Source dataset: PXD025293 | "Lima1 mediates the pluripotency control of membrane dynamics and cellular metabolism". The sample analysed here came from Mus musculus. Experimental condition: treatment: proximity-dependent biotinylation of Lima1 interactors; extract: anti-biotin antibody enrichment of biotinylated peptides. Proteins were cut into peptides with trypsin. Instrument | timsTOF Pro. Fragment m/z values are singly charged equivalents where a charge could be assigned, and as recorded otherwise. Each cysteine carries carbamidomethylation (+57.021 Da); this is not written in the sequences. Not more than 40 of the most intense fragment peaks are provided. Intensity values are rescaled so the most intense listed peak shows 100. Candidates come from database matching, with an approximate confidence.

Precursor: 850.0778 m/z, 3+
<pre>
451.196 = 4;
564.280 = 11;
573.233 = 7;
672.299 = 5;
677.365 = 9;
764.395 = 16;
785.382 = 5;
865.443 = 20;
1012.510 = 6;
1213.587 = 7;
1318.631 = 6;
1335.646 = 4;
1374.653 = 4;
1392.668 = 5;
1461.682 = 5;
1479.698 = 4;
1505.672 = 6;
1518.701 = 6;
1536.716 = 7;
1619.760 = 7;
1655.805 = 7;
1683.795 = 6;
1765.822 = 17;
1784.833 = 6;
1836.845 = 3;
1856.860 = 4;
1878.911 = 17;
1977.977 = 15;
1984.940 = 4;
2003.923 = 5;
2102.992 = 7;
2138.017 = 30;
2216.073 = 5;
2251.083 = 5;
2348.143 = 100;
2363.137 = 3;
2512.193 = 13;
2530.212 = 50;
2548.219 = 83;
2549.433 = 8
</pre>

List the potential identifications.
QGFLVFHSFGGGTGSGFTSLLM(+15.99)ER
Match probability: 99%

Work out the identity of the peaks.
p = 2548.219 | y7 = 865.443 | y6 = 764.395 | y4 = 564.280 | y5 = 677.365 | y17-CH4SO = 1655.805 | y11 = 1213.587 | y20 = 2102.992 | b16 = 1536.716 | b18 = 1784.833 | b16-H2O = 1518.701 | b17 = 1683.795 | y8 = 1012.510 | y19 = 2003.923 | y21 = 2216.073 | b14 = 1392.668 | b15-H2O = 1461.682 | b15 = 1479.698 | b20 = 1984.940 | b13 = 1335.646 | y3 = 451.196 | b14-H2O = 1374.653 | y18 = 1856.860 | y22 = 2363.137

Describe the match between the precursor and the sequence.
Expected m/z 850.0812; deviation -3.9 ppm.

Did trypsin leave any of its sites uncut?
The peptide contains none.

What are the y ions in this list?
y3, y4, y5, y6, y7, y8, y11, y18, y19, y20, y21 and y22.

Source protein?
Tubulin alpha-1A chain (Tuba1a, P68369), residues 133 to 156; number of other genes with the same peptide: 4.